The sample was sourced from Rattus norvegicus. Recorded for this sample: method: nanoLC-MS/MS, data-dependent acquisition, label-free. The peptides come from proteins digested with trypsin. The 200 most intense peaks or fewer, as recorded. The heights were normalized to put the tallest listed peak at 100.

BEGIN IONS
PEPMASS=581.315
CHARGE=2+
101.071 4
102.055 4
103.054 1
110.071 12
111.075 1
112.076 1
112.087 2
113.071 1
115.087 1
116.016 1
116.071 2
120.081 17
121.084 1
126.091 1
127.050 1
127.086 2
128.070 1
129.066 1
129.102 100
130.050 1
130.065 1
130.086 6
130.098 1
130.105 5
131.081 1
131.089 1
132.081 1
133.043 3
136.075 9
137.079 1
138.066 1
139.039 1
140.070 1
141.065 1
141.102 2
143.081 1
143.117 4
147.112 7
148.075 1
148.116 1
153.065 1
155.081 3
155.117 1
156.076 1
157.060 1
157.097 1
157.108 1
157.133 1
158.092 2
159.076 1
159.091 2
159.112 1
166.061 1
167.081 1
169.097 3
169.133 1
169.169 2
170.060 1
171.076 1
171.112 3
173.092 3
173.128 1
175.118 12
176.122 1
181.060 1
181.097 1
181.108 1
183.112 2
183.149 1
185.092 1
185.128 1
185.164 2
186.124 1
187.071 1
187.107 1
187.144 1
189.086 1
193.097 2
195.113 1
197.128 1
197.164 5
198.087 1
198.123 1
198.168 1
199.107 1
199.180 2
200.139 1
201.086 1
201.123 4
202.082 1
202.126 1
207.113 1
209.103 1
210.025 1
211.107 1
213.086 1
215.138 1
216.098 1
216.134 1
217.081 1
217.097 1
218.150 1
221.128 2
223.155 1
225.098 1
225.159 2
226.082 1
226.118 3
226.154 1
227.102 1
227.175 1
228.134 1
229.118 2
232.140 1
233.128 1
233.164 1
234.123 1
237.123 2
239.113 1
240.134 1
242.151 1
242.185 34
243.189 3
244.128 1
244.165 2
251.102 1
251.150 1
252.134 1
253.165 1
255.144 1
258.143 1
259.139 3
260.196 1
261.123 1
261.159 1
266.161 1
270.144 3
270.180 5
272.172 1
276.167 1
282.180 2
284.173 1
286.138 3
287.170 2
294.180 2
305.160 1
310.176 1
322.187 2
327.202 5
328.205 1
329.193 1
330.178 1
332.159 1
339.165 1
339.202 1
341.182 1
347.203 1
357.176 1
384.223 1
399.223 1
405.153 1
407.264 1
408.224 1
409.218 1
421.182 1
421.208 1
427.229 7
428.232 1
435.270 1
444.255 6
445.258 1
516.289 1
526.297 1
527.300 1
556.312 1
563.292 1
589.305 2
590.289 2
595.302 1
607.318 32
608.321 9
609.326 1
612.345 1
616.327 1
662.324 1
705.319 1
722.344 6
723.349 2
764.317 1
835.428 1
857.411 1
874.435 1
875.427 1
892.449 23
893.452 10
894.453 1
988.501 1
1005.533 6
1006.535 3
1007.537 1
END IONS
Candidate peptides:
- [+57.0215]-VLGIDYPATR (prob. 0.90)
Elemental formula: C52H84N14O16 | Monoisotopic mass: 1160.6190 Da | Intensity explained: 64% | Backbone bonds with an ion: 9 of 9 | Taxon: Rattus norvegicus | Neutral mass: 1160.615 Da
Marked peaks:
mz,ion
175.118,y1
276.167,y2
347.203,y3
444.255,y4
607.318,y5
722.344,y6
835.428,y7
892.449,y8
1005.533,y9
157.097,b1
270.180,b2
327.202,b3
157.108,y1-H2O
158.092,y1-NH3
259.139,y2-NH3
329.193,y3-H2O
330.178,y3-NH3
427.229,y4-NH3
589.305,y5-H2O
590.289,y5-NH3
705.319,y6-NH3
874.435,y8-H2O
875.427,y8-NH3
988.501,y9-NH3
129.102,a1
242.185,a2
141.102,PA-CO internal
143.117,LG-CO internal
155.081,AT-H2O internal
169.097,PA internal
171.112,LG internal
173.092,AT internal
201.123,ID-CO internal
229.118,ID internal
233.128,YP-CO internal
252.134,PAT-H2O internal
261.123,YP internal
270.144,PAT internal
286.138,GID internal
332.159,YPA internal
399.223,LGID internal
112.087,Imm-R-NH3
136.075,Imm-Y
137.079,Imm-Y isotope
176.122,y1 isotope
202.126,ID-CO internal isotope
243.189,a2 isotope
328.205,b3 isotope
428.232,y4-NH3 isotope
445.258,y4 isotope
608.321,y5 isotope
609.326,y5 2nd isotope
723.349,y6 isotope
893.452,y8 isotope
894.453,y8 2nd isotope
1006.535,y9 isotope
1007.537,y9 2nd isotope